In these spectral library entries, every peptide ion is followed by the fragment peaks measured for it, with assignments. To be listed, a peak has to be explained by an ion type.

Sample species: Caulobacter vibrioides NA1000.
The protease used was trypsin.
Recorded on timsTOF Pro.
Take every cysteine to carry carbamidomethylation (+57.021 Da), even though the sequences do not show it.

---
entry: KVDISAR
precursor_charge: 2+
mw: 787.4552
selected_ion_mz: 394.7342
mz_array: [561.30, 660.37, 446.28, 642.36]
intensity_array: [100, 91, 37, 12]
label: ["y5", "y6", "y4", "y6-H2O"]
ID confidence: 98%